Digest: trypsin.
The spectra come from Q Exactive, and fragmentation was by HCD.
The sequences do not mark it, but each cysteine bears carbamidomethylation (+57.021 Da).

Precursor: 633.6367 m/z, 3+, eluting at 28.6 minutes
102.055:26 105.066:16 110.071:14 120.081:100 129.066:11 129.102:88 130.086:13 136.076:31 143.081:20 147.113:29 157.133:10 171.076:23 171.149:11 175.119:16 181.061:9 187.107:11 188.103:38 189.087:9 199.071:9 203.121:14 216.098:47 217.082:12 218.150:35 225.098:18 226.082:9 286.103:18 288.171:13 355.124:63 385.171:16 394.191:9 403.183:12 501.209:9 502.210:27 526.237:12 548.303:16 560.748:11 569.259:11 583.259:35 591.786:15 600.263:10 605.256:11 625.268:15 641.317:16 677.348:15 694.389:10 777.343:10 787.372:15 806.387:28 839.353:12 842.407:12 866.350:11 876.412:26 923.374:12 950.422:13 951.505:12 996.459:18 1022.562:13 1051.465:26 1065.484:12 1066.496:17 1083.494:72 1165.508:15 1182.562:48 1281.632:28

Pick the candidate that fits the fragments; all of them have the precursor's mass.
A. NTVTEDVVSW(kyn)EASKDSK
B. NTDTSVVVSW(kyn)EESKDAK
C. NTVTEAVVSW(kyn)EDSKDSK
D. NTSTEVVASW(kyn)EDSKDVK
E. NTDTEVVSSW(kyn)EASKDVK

Candidate B. Count of matched b and y ions: 3 for A, 13 for B, 3 for C, 3 for D and 3 for E.

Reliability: 90%
Labelled peaks: 102.06 immonium E, 129.10 y1-H2O, 130.09 y1-NH3, 147.11 y1, 188.10 a2, 199.07 b2-NH3, 216.10 b2, 218.15 y2, 403.18 int. DTSV, 548.30 y5, 591.79 y10^2, 600.26 b6-H2O, 641.32 y11^2, 677.35 y6, 806.39 y7, 842.41 y15^2, 996.46 y8, 1065.48 y9-H2O, 1083.49 y9, 1182.56 y10, 1281.63 y11